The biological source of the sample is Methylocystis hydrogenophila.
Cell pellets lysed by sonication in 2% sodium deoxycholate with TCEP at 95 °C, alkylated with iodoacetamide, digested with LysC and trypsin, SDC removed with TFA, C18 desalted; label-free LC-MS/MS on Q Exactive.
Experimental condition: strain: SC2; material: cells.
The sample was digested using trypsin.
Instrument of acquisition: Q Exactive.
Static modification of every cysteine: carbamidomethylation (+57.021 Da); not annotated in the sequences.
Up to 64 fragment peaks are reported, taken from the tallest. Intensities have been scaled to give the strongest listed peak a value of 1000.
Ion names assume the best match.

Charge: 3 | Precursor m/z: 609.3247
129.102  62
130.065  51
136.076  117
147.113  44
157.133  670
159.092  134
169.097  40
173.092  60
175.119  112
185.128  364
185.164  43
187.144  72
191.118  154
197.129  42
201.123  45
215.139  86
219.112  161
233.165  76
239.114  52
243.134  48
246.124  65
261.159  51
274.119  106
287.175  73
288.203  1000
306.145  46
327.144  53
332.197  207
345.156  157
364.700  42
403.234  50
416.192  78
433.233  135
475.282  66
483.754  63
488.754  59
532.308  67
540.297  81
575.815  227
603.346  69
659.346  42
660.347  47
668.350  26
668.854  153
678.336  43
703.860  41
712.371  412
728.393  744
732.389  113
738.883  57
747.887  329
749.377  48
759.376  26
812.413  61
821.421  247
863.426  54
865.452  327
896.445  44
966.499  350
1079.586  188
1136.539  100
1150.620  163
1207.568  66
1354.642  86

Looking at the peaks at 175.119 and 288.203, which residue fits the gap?
The gap comes to 113.084. The residue that fits is leucine or isoleucine (L/I), residue mass 113.084.

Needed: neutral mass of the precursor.
That works out to 1824.952 Da: (m/z − 1.00728) × 3.

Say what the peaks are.
  175.119 y1 +R
  288.203 y2 +L
  728.393 y6
  364.700 y6^2
  865.452 y7 +H
  433.233 y7^2
  966.499 y8 +T
  483.754 y8^2
  1079.586 y9 +L
  540.297 y9^2
  1150.620 y10 +A
  575.815 y10^2
  668.854 y11^2 +W
  747.887 y13^2 +AS
  821.421 y14^2 +F
  185.128 b2 +AL
  332.197 b3 +F
  403.234 b4 +A
  712.371 b13^2
  660.347 y11-NH3^2
  703.860 y12-NH3^2
  738.883 y13-H2O^2
  812.413 y14-H2O^2
  157.133 a2
  187.144 int(LT-CO)
  191.118 int(FA-CO)
  197.129 int(LT-H2O)
  215.139 int(LT)
  219.112 int(FA)
  233.165 int(LF-CO)
  239.114 int(TH)
  246.124 int(SW-CO)
  261.159 int(LF)
  274.119 int(SW)
  306.145 int(FAS)
  327.144 int(ASW-H2O)
  345.156 int(ASW)
  416.192 int(ASWA)
  159.092 immonium W

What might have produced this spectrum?
ALFASWALTHPEVDLR (confident)